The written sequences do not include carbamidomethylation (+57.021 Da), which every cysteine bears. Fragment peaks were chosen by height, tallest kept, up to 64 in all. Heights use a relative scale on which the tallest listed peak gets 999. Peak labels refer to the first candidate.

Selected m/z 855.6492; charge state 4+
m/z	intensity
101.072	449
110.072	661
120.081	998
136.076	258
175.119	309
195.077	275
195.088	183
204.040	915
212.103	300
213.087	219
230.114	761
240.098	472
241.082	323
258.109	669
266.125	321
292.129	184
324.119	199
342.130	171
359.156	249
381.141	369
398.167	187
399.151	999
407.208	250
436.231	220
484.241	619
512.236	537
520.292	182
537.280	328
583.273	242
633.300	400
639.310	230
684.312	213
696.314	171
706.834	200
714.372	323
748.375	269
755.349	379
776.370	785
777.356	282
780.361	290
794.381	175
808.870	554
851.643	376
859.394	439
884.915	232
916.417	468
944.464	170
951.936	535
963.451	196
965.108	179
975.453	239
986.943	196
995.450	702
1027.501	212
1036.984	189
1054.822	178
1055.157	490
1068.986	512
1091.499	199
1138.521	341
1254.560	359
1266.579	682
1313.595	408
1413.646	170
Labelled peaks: 399.151 = b4-17, 120.081 = Imm-F, 776.370 = b8-18, 230.114 = a2, 995.450 = y18^2, 1266.579 = b12-17, 258.109 = b2, 110.072 = Imm-H, 808.870 = y14^2, 512.236 = b5-17, 951.936 = y17^2, 1068.986 = y19^2, 1055.157 = y29^3+i, 240.098 = b2-18, 916.417 = y16^2, 101.072 = a1, 859.394 = y15^2, 1313.595 = y23^2, 633.300 = b12-18^2, 1254.560 = y10, 1138.521 = b11-17, 241.082 = b2-17, 714.372 = y6, 266.125 = int(AGH), 175.119 = y1, 780.361 = y13^2, 777.356 = b8-17, 136.076 = Imm-Y, 407.208 = y3, 359.156 = b3, 583.273 = b6-17, 975.453 = b10-17, 639.310 = b7-18, 1027.501 = y9-64, 706.834 = b13-18^2, 1091.499 = y9, 986.943 = y18-17^2, 963.451 = y18-64^2, 1036.984 = y19-64^2, 398.167 = b4-18, 292.129 = int(YQ), 195.088 = int(GH), 520.292 = y4, 1054.822 = y29^3, 794.381 = b8, 342.130 = b3-17, 696.314 = y11^2, 944.464 = y8, 1413.646 = b13-17
Assignment: QETGIAGHPTYQFSANTGPAHYM[+15.9949]TEGHLTMR
Reliability: 99%
Modified residues: oxidation on M23; Explained intensity: 78%; Backbone bonds with an ion: 18 of 30; Source protein: Dual specificity tyrosine-phosphorylation-regulated kinase 1A (DYRK1A, Q13627); Residues: 710-740; Order not fixed by the main ion series: Q1-E2, G4-H8, P9-Q12, P19-A20, T24-E25, G26-H27, T29-M30

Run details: The sample was prepared from Homo sapiens. Recorded for this sample: strain: U2OS; material: cells; method: Q Exactive HF; fraction: F2. Enzyme: trypsin. Fragmentation technique: HCD.